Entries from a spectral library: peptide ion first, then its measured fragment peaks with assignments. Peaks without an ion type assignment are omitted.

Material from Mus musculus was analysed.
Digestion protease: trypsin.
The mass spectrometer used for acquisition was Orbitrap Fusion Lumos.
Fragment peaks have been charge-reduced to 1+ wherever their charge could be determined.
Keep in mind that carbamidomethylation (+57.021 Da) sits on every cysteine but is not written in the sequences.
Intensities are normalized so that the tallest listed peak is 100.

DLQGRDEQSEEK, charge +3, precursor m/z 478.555
129.102 [1.7][y1-18] 130.086 [1.0][y1-17]
147.113 [2.4][y1] 201.124 [39.8][a2]
229.118 [6.5][b2] 258.145 [2.6][y2-18]
276.156 [4.3][y2] 492.231 [3.7][y4]
530.241 [1.1][y9-18(2+)] 594.269 [8.7][y10-18(2+)]
620.289 [1.5][y5] 749.335 [1.0][y6]
1060.461 [2.1][y9-17] 1077.482 [51.9][y9]
1187.525 [2.7][y10-18] 1188.517 [40.5][y10-17]
1205.541 [100.0][y10] 1318.626 [3.3][y11]
Probability correct: 99%

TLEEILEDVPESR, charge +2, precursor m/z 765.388
175.119 [2.5][y1] 187.144 [24.6][a2]
215.139 [15.1][b2] 231.096 [1.5][internal EE-28]
243.133 [2.4][internal LE] 259.092 [10.2][internal EE]
262.150 [5.6][y2] 326.170 [1.8][b3-18]
344.180 [11.4][b3] 354.165 [2.3][internal LEE-18]
372.176 [9.2][internal LEE] 455.212 [6.8][b4-18]
473.223 [30.3][b4] 485.260 [1.8][internal LEEI]
488.245 [50.3][y4] 558.311 [7.8][a5]
568.297 [8.0][b5-18] 586.307 [12.9][b5]
587.314 [26.3][y5] 681.382 [5.0][b6-18]
699.392 [4.0][b6] 702.341 [27.4][y6]
813.377 [4.0][y7-18] 831.384 [63.2][y7]
943.462 [2.2][b8] 944.467 [100.0][y8]
1057.552 [35.5][y9] 1186.594 [30.7][y10]
1315.633 [32.3][y11]
Probability correct: 99%